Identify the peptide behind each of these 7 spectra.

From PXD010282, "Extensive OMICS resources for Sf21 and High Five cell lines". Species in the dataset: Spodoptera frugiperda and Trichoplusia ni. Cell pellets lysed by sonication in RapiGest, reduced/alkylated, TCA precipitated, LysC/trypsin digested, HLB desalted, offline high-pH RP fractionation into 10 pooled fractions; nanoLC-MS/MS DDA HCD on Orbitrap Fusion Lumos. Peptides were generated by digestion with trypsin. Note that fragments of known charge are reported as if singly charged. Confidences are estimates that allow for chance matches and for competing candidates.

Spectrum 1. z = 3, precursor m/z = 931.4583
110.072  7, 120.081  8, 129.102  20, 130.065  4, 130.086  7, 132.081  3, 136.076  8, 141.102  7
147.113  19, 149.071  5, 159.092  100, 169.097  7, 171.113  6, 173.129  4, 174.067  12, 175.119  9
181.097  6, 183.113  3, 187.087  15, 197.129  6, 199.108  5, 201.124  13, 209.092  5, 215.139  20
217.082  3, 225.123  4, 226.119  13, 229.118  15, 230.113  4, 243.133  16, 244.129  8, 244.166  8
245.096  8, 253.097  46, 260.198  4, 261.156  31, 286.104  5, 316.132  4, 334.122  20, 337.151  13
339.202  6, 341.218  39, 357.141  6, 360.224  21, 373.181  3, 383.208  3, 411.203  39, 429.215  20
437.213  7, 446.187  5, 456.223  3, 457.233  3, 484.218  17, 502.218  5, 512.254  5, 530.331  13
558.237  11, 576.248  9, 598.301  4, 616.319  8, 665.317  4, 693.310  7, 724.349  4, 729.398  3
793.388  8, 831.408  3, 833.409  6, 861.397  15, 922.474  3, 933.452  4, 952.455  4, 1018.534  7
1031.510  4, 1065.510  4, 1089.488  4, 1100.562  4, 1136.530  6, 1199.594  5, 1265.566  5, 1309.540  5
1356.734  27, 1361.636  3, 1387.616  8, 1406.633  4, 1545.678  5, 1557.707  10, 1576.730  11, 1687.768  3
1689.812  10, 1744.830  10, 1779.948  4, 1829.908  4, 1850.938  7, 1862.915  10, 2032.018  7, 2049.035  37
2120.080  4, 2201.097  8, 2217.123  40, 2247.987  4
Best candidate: EIWM[Oxidation]PAPTWGNHPQIC[Carbamidomethyl]NTLGIVNK
Estimated confidence: almost certain, 99%
Mods: oxidation on M4 and carbamidomethylation on C16 | Calculated monoisotopic mass: 2791.3574 Da | Cleavages seen: 12 of 23 | Residues whose order the peaks leave open: E1-I2, P7-T8, W9-H12, P13-I15, C16-L19, G20-I21
Peaks accounted for:
- 110.072: imm H
- 129.102: y1-H2O+
- 130.086: y1-NH3+
- 141.102: internal-PA-CO
- 147.113: y1+
- 159.092: imm W
- 169.097: internal-PA
- 171.113: internal-LG
- 181.097: internal-PT-H2O
- 199.108: internal-PT
- 215.139: a2+
- 225.123: b2-H2O+
- 226.119: internal-PQ
- 243.133: b2+
- 244.129: y2-NH3+
- 245.096: internal-M[Oxidation]P
- 261.156: y2+
- 316.132: internal-M[Oxidation]PA
- 334.122: internal-WM[Oxidation]
- 339.202: internal-PQI
- 360.224: y3+
- 411.203: b3-H2O+
- 429.215: b3+
- 456.223: internal-APTW
- 512.254: b4-CH4SO+
- 530.331: y5+
- 558.237: b4-H2O+
- 576.248: b4+
- 693.310: internal-PTWGNH
- 1018.534: y9+
- 1100.562: y20-NH3++
- 1356.734: y12+
- 1850.938: y16+
- 2032.018: y18-NH3+
- 2049.035: y18+
- 2120.080: y19+
- 2217.123: y20+

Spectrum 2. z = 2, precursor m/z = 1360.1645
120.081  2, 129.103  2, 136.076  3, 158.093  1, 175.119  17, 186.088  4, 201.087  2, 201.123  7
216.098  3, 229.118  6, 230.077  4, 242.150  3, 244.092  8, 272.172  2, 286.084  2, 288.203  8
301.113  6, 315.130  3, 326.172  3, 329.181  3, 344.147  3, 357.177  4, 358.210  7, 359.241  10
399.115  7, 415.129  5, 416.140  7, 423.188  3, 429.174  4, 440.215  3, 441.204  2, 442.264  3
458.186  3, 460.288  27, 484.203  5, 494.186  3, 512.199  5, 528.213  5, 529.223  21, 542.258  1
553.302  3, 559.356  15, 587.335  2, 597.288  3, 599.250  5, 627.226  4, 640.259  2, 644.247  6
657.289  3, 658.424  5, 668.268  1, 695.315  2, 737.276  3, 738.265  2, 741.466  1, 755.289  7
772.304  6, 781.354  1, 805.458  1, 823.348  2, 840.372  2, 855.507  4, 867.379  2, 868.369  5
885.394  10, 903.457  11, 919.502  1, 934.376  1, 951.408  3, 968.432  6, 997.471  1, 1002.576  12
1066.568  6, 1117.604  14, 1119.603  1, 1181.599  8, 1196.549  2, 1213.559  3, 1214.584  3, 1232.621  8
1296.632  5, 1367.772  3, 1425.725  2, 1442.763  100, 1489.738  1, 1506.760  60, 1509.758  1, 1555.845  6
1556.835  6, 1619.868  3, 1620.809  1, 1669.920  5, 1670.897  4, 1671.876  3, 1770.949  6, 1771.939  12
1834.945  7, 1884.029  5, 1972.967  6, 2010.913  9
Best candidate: DLDNADQLTNLPIDDFNM[Oxidation]VVTALR
Estimated confidence: almost certain, 99%
Mods: oxidation on M18 | Calculated monoisotopic mass: 2718.3171 Da | Cleavages seen: 20 of 23 | Residues whose order the peaks leave open: D1-L2, T9-N10, P12-I13
Peaks accounted for:
- 120.081: imm F
- 158.093: y1-NH3+
- 175.119: y1+
- 186.088: internal-NA
- 201.123: a2+
- 216.098: internal-TN
- 229.118: b2+
- 230.077: internal-DN
- 242.150: internal-QL
- 244.092: internal-DQ
- 288.203: y2+
- 301.113: internal-DNA
- 315.130: internal-ADQ
- 326.172: internal-PID
- 329.181: internal-LTN
- 344.147: b3+
- 357.177: internal-DQL
- 359.241: y3+
- 416.140: internal-DNAD
- 429.174: internal-NADQ
- 442.264: internal-LTNL
- 458.186: b4+
- 460.288: y4+
- 512.199: b5-NH3+
- 529.223: b5+
- 559.356: y5+
- 627.226: b6-NH3+
- 644.247: b6+
- 658.424: y6+
- 741.466: y7-CH4SO+
- 755.289: b7-NH3+
- 772.304: b7+
- 805.458: y7+
- 855.507: y8-CH4SO+
- 867.379: b8-H2O+
- 868.369: b8-NH3+
- 885.394: b8+
- 919.502: y8+
- 968.432: b9-H2O+
- 1002.576: y9-CH4SO+
- 1066.568: y9+
- 1117.604: y10-CH4SO+
- 1181.599: y10+
- 1196.549: b11-NH3+
- 1213.559: b11+
- 1232.621: y11-CH4SO+
- 1296.632: y11+
- 1442.763: y13-CH4SO+
- 1489.738: y13-NH3+
- 1506.760: y13+
- 1555.845: y14-CH4SO+
- 1619.868: y14+
- 1770.949: y16-CH4SO+
- 1771.939: y16-CH4SO+ isotope
- 1834.945: y16+
- 1884.029: y17-CH4SO+

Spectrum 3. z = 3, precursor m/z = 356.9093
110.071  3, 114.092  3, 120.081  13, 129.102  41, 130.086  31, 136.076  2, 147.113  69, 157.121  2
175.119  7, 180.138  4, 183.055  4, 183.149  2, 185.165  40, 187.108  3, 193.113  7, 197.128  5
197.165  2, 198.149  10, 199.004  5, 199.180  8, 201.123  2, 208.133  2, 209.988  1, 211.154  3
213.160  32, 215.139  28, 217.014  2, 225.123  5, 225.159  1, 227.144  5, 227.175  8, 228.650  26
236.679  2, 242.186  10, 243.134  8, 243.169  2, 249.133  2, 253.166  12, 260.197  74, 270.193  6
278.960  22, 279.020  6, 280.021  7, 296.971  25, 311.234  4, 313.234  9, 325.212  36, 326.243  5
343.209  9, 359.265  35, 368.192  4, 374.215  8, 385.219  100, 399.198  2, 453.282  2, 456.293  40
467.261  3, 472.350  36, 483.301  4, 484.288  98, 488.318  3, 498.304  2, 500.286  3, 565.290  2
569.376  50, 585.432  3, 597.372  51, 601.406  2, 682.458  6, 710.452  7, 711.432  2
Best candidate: LRDVLLVLK
Estimated confidence: almost certain, 99%
Mods: none | Calculated monoisotopic mass: 1067.7067 Da | Cleavages seen: 7 of 8 | Residues whose order the peaks leave open: L1-R2
Peaks accounted for:
- 129.102: y1-H2O+
- 130.086: y1-NH3+
- 147.113: y1+
- 180.138: y3++
- 185.165: internal-VL-CO
- 193.113: b3++
- 199.180: internal-LL-CO
- 213.160: internal-VL
- 227.175: internal-LL
- 236.679: y4++
- 242.186: y2-H2O+
- 243.169: y2-NH3+
- 253.166: b2-NH3+
- 260.197: y2+
- 270.193: b2+
- 326.243: internal-VLL
- 359.265: y3+
- 368.192: b3-NH3+
- 385.219: b3+
- 456.293: a4+
- 467.261: b4-NH3+
- 472.350: y4+
- 484.288: b4+
- 569.376: a5+
- 585.432: y5+
- 597.372: b5+
- 682.458: a6+
- 710.452: b6+

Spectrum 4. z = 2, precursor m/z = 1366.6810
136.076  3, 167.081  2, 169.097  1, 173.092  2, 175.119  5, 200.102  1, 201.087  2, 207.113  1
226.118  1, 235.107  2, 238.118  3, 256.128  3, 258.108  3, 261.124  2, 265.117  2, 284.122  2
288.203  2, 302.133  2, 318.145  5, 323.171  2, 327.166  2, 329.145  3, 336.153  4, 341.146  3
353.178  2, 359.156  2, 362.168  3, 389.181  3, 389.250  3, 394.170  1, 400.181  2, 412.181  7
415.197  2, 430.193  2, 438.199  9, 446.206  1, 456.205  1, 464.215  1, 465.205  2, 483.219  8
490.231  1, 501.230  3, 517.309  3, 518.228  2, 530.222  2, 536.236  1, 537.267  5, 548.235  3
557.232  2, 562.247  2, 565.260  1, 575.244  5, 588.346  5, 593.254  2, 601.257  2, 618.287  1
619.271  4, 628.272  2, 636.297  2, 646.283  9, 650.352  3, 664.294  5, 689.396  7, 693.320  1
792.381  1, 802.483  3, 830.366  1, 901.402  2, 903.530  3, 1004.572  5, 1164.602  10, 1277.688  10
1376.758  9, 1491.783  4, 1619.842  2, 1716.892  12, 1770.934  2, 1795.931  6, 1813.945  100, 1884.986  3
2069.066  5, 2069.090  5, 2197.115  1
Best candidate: AYTAEGAPSAPPQDVLC[Carbamidomethyl]TTLTAQTIR
Estimated confidence: almost certain, 99%
Mods: carbamidomethylation on C17 | Calculated monoisotopic mass: 2731.3487 Da | Cleavages seen: 22 of 25 | Residues whose order the peaks leave open: A1-Y2, A4-E5, P8-S9
Peaks accounted for:
- 136.076: imm Y
- 169.097: internal-AP
- 173.092: internal-TA
- 175.119: y1+
- 200.102: internal-AQ
- 201.087: internal-AE
- 207.113: a2+
- 226.118: internal-PQ
- 235.107: b2+
- 238.118: internal-APS-H2O
- 256.128: internal-APS
- 258.108: internal-AEG
- 265.117: internal-YT
- 284.122: internal-TAE-H2O
- 288.203: y2+
- 302.133: internal-TAE
- 318.145: b3-H2O+
- 323.171: internal-PPQ
- 327.166: internal-APSA
- 329.145: internal-AEGA
- 336.153: b3+
- 341.146: internal-PQD
- 359.156: internal-TAEG
- 389.181: b4-H2O+
- 389.250: y3+
- 438.199: internal-PPQD
- 517.309: y4+
- 518.228: b5-H2O+
- 536.236: b5+
- 537.267: internal-PPQDV
- 565.260: a6+
- 575.244: b6-H2O+
- 588.346: y5+
- 593.254: b6+
- 636.297: a7+
- 646.283: b7-H2O+
- 650.352: internal-PPQDVL
- 664.294: b7+
- 689.396: y6+
- 802.483: y7+
- 830.366: b9-H2O+
- 901.402: b10-H2O+
- 903.530: y8+
- 1004.572: y9+
- 1164.602: y10+
- 1277.688: y11+
- 1376.758: y12+
- 1491.783: y13+
- 1619.842: y14+
- 1716.892: y15+
- 1795.931: y16-H2O+
- 1813.945: y16+
- 1884.986: y17+
- 2069.066: y19+
- 2197.115: y21+

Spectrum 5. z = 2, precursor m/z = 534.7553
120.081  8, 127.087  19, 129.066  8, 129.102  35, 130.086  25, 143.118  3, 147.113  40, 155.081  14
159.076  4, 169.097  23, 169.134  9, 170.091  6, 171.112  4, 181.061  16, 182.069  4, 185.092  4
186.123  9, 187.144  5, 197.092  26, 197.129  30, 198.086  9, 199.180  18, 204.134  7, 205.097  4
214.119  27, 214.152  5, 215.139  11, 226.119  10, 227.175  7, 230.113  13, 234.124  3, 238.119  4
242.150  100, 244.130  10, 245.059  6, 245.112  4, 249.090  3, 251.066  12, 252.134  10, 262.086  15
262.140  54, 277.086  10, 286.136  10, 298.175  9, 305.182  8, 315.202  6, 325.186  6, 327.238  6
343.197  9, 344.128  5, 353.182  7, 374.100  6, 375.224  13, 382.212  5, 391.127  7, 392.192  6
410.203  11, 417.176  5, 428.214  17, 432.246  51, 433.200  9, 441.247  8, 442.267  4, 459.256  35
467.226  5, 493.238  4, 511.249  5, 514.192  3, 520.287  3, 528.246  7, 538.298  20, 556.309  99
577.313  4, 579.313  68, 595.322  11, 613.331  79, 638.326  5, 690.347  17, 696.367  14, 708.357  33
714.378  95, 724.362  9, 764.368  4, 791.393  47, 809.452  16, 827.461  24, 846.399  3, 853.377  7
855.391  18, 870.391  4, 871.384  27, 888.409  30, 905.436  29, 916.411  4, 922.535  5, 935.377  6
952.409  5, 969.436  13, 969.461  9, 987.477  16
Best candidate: VNM[Oxidation]EFGLDK
Estimated confidence: almost certain, 99%
Mods: oxidation on M3 | Calculated monoisotopic mass: 1067.4957 Da | Cleavages seen: 8 of 8 | Residues whose order the peaks leave open: none
Peaks accounted for:
- 120.081: imm F
- 129.102: y1-H2O+
- 130.086: y1-NH3+
- 147.113: y1+
- 186.123: a2+
- 197.092: b2-NH3+
- 214.119: b2+
- 244.130: y2-H2O+
- 245.112: y2-NH3+
- 262.140: y2+
- 344.128: b3-NH3+
- 375.224: y3+
- 391.127: internal-NM[Oxidation]E
- 432.246: y4+
- 579.313: y5+
- 690.347: y6-H2O+
- 708.357: y6+
- 791.393: y7-CH4SO+
- 855.391: y7+
- 905.436: y8-CH4SO+
- 952.409: y8-NH3+
- 969.436: y8+

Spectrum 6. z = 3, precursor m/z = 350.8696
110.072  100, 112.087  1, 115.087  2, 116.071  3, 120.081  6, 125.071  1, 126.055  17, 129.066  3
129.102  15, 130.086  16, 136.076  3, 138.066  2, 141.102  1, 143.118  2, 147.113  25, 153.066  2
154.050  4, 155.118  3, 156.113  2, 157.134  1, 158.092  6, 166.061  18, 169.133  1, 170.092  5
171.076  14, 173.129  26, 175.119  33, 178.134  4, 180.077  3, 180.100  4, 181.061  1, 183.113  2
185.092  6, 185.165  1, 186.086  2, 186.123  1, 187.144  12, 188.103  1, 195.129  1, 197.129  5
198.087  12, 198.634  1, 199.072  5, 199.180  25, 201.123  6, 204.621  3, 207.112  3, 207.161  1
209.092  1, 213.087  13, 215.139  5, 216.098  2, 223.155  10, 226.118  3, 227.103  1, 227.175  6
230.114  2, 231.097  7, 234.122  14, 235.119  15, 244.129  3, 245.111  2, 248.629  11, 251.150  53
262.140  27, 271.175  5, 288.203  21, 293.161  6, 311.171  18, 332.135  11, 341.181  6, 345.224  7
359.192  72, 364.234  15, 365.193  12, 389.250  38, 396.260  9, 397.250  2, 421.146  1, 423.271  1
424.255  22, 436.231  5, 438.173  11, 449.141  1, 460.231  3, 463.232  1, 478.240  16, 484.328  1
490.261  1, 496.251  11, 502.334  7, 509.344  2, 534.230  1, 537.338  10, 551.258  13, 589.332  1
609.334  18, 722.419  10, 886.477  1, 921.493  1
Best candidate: QSLILHPDK
Estimated confidence: almost certain, 99%
Mods: none | Calculated monoisotopic mass: 1049.5869 Da | Cleavages seen: 7 of 8 | Residues whose order the peaks leave open: Q1-S2
Peaks accounted for:
- 110.072: imm H
- 129.102: y1-H2O+
- 130.086: y1-NH3+
- 147.113: y1+
- 173.129: internal-SL-CO
- 180.100: y3++
- 183.113: internal-SL-H2O
- 185.092: internal-PD-CO
- 188.103: a2+
- 198.087: b2-H2O+
- 199.072: b2-NH3+
- 199.180: internal-LI-CO
- 201.123: internal-SL
- 213.087: internal-PD
- 216.098: b2+
- 223.155: internal-LH-CO
- 227.175: internal-LI
- 235.119: internal-HP
- 244.129: y2-H2O+
- 245.111: y2-NH3+
- 248.629: y4++
- 251.150: internal-LH
- 262.140: y2+
- 311.171: b3-H2O+
- 341.181: y3-H2O+
- 359.192: y3+
- 364.234: internal-ILH
- 424.255: b4-H2O+
- 463.232: internal-LHPD
- 478.240: y4-H2O+
- 496.251: y4+
- 537.338: b5-H2O+
- 609.334: y5+
- 722.419: y6+
- 886.477: b8-H2O+

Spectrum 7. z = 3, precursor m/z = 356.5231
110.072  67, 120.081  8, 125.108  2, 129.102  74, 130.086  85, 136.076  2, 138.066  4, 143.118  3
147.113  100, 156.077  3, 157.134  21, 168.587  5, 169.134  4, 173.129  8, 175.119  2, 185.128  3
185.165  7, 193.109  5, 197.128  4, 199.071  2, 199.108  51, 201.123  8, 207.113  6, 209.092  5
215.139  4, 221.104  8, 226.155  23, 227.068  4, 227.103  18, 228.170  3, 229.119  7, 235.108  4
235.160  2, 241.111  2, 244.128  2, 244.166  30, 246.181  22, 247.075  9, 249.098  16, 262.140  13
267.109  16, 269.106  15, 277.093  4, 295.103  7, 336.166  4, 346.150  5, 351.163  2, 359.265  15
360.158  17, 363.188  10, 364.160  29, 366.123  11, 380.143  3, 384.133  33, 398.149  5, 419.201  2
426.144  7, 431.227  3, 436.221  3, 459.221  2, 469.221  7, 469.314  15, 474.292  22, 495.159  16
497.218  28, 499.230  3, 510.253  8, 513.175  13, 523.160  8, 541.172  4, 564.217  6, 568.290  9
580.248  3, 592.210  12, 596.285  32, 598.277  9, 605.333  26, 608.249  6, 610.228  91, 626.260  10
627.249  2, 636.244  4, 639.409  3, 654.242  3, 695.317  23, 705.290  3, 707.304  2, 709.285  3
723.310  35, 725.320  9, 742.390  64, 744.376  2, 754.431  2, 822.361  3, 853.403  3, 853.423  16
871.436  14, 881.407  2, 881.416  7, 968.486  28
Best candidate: VPEHMDLVK
Estimated confidence: almost certain, 99%
Mods: none | Calculated monoisotopic mass: 1066.5481 Da | Cleavages seen: 8 of 8 | Residues whose order the peaks leave open: none
Peaks accounted for:
- 110.072: imm H
- 129.102: y1-H2O+
- 130.086: y1-NH3+
- 147.113: y1+
- 169.134: a2+
- 197.128: b2+
- 228.170: y2-H2O+
- 246.181: y2+
- 346.150: b6-H2O++
- 359.265: y3+
- 360.158: internal-MDL
- 363.188: y6-NH3++
- 364.160: internal-PEH
- 384.133: internal-HMD
- 398.149: internal-EHM
- 436.221: y7++
- 474.292: y4+
- 497.218: internal-HMDL
- 513.175: internal-EHMD
- 605.333: y5+
- 610.228: internal-PEHMD
- 723.310: internal-PEHMDL
- 742.390: y6+
- 853.423: y7-H2O+
- 871.436: y7+
- 968.486: y8+